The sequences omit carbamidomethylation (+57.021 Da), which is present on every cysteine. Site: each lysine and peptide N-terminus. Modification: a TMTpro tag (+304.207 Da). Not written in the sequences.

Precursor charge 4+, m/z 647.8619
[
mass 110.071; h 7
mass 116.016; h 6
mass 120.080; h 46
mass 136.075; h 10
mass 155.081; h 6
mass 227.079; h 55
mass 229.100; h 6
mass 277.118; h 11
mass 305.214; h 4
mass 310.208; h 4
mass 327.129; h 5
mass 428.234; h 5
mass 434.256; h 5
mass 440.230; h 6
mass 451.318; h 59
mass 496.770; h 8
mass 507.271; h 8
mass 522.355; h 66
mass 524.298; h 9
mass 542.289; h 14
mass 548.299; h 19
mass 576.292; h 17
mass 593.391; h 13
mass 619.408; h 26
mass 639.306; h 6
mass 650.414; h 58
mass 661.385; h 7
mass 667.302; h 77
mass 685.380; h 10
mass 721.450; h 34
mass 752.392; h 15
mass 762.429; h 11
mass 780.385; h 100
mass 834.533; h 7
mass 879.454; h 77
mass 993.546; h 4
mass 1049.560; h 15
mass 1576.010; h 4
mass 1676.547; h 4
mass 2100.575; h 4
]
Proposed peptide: SDCLVIGLFESQTLAGAAK
Confidence: confident, 99%
Modified residues: only the fixed ones | Formula: C102[13C]14H192N24[15N]4O35S | Error: +0.3 ppm | Matched intensity: 70% | Bonds covered: 11 of 18 | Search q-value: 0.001 | Measured neutral mass: 2587.418 Da | Order taken from the database: S1-D2, I6-G7, L8-T13
Annotated peaks: 451.318 (y1); 522.355 (y2); 593.391 (y3); 650.414 (y4); 721.450 (y5); 834.533 (y6); 507.271 (b2); 667.302 (b3); 780.385 (b4); 879.454 (b5); 1049.560 (b7); 639.306 (a3); 752.392 (a4); 277.118 (FE internal); 120.080 (imm. F); 305.214 (whole tag)

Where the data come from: The proteins had been digested by trypsin. Acquisition instrument: Orbitrap Exploris 480. Processing: isotope clusters collapsed and converted to charge 1; other peaks left as measured.